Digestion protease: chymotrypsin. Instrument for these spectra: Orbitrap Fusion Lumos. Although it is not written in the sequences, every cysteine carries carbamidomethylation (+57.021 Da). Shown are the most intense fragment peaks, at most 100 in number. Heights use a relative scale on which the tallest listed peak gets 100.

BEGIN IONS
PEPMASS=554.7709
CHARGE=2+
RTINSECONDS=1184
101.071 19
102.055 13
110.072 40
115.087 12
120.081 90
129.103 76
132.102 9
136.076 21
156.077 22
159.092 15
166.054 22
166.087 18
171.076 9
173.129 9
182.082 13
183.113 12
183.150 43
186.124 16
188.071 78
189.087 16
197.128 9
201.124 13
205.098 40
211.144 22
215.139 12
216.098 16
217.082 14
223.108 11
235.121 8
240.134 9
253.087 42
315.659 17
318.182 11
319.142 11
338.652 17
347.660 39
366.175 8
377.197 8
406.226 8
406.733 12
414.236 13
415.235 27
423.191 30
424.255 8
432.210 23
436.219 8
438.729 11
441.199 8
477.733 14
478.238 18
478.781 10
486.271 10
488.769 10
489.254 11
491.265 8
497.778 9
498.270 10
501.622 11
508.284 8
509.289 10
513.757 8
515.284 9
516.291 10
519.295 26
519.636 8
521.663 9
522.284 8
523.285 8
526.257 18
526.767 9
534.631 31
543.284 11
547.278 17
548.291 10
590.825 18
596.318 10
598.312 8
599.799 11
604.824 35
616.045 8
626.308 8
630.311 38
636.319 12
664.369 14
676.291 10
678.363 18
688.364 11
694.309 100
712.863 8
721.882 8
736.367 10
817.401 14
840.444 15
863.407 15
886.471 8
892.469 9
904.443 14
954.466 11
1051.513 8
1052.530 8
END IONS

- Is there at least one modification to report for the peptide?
  Yes, this peptide carries oxidation on M6.

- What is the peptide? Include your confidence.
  {"SEKTTM[Oxidation]PLW": 0.99}

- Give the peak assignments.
  205.10  y_1+
318.18  y_2+
415.24  y_3+
892.47  y_7+
217.08  b_2+
547.28  b_5+
694.31  b_6+
347.66  b_6++
904.44  b_8+
498.27  y_4-CH4SO+
630.31  b_6-CH4SO+
338.65  b_6-H2O++
840.44  b_8-CH4SO+
189.09  a_2+
102.06  E immonium
159.09  W immonium

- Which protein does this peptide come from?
  Alpha-S1-casein (CSN1S1, P02662, Bos taurus), residues 206 to 214.

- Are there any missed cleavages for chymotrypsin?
  Count: 1. Location: after L8.